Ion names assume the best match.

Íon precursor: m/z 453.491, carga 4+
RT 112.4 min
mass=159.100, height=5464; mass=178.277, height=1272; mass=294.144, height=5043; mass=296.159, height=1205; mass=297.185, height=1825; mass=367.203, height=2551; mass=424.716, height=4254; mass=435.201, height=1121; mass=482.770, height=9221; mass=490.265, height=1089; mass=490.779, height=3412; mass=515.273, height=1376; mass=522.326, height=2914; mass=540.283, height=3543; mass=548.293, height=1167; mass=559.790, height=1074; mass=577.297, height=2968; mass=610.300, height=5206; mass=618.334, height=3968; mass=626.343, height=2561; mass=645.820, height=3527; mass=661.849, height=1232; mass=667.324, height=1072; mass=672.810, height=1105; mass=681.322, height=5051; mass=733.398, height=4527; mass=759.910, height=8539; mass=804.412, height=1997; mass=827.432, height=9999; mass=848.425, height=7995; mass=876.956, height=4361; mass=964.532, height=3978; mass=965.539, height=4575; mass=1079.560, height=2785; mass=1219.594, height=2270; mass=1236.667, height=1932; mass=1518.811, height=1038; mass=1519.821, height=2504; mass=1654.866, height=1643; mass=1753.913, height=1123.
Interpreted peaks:
- z1, 159.100
- z2, 296.159
- z4, 522.326
- z5^2, 297.185
- z8, 964.532
- z8^2, 482.770
- z9, 1079.560
- z9^2, 540.283
- z10^2, 618.334
- z11^2, 661.849
- z13, 1518.811
- z13^2, 759.910
- c2, 294.144
- c4, 490.265
- c5, 577.297
- c6, 733.398
- c6^2, 367.203
- c7, 848.425
- c7^2, 424.716
- c10, 1219.594
- c10^2, 610.300
- c11^2, 645.820
- c14^2, 827.432
- z8+H, 965.539
- z10+H, 1236.667
- z13+H, 1519.821
Assignment: EFVPSRDEIEALIHR
Confidence: 99%
Modified residues: none; Bonds covered: 9 of 14; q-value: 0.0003; Source protein: Unconventional myosin-X (Myo10, F8VQB6); Species: Mus musculus

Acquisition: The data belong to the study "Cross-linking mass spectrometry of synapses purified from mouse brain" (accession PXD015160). The sample under study is from Mus musculus. Experimental condition: material: hippocampal synaptosomes; treatment: DSSO cross-linking. The proteins underwent trypsin digestion. Instrument and fragmentation method: LTQ Orbitrap, ETD.